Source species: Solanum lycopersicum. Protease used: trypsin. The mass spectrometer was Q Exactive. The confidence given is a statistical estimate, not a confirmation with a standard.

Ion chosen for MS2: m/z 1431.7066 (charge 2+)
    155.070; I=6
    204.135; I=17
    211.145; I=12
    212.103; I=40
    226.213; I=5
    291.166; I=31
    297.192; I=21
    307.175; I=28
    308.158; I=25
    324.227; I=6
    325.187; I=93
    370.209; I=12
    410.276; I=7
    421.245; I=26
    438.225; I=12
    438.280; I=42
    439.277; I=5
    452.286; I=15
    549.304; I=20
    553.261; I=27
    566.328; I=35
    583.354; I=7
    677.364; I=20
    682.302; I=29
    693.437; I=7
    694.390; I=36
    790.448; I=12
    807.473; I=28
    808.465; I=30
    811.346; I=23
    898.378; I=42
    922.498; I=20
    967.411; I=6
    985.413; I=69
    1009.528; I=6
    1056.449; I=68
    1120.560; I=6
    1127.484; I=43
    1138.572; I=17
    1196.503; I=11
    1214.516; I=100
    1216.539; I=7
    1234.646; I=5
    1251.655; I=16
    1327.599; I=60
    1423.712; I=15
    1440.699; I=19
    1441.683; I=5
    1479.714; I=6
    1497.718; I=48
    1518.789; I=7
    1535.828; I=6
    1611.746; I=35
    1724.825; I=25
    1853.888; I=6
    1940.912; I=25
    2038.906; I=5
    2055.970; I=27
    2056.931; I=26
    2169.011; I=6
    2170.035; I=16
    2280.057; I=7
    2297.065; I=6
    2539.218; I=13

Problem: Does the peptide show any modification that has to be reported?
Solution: No.

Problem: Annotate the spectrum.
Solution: 204.14 is y2 | 291.17 is y3 | 553.26 is y5 | 682.30 is y6 | 811.35 is y7 | 898.38 is y8 | 985.41 is y9 | 1056.45 is y10 | 1127.48 is y11 | 1214.52 is y12 | 1327.60 is y13 | 1440.70 is y14 | 1497.72 is y15 | 1611.75 is y16 | 1724.83 is y17 | 1853.89 is y18 | 1940.91 is y19 | 2169.01 is y21 | 2297.07 is y22 | 212.10 is b2 | 325.19 is b3 | 566.33 is b5 | 694.39 is b6 | 807.47 is b7 | 922.50 is b8 | 1009.53 is b9 | 1138.57 is b10 | 1251.66 is b11 | 967.41 is y9-18 | 1196.50 is y12-18 | 2038.91 is y20-17 | 2280.06 is y22-17 | 307.18 is b3-18 | 308.16 is b3-17 | 421.25 is b4-17 | 549.30 is b5-17 | 677.36 is b6-17 | 790.45 is b7-17 | 1120.56 is b10-18 | 1234.65 is b11-17 | 1518.79 is b14-17 | 297.19 is a3 | 211.15 is internal PL | 324.23 is internal PLL | 370.21 is internal LQQ | 452.29 is internal PLLQ

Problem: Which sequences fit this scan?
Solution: NPLLQQLDSELNGLLSAASSEEDFSGK
Confidence: 99%

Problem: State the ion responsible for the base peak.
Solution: mz=1214.516; ion=y12; description=the last 12 residues (SAASSEEDFSGK), charge 1+

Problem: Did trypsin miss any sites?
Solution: It has none.

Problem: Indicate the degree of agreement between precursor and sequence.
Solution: Since the calculated m/z is 1431.7038, the error works out to +2.0 ppm.